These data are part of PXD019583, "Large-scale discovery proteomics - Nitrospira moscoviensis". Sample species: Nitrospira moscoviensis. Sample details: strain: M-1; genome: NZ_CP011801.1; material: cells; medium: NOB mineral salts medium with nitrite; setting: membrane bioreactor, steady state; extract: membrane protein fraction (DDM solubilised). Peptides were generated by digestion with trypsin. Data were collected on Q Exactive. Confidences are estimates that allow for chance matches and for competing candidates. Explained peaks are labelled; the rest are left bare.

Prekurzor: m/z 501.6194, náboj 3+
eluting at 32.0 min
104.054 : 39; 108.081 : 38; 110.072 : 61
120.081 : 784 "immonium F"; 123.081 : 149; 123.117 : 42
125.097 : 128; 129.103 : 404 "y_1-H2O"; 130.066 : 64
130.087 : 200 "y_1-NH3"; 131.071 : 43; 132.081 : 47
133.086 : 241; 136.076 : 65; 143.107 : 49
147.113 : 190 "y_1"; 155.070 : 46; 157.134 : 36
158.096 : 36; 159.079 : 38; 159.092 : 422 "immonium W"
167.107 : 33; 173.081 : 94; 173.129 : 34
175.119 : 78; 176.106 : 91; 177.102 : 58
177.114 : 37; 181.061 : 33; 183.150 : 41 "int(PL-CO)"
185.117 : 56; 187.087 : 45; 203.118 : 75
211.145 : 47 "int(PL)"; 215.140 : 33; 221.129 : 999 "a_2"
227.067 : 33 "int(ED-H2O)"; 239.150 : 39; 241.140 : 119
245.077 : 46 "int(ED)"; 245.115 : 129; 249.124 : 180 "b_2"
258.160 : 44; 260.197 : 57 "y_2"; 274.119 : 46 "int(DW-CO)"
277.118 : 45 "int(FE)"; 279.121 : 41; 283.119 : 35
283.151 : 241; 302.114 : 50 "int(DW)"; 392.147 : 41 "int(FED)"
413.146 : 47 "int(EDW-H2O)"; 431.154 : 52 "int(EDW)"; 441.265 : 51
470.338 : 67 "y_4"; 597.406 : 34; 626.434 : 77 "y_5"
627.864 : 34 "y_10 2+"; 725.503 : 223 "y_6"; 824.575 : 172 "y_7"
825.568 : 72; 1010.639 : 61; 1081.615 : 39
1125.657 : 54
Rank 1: TFEDWVVRPLLK (0.99)
Modifications: none
Formula: C72H111N17O18
Theoretical neutral mass: 1501.8293 Da
Precursor mass error: +4.7 ppm
Backbone bonds with an ion: 7 of 11
Protein match: Cation efflux system protein CzcA (czcA, A0A0K2GDU9)
Protein positions: 165-176
Protein's organism: Nitrospira moscoviensis
Measured neutral mass: 1501.836 Da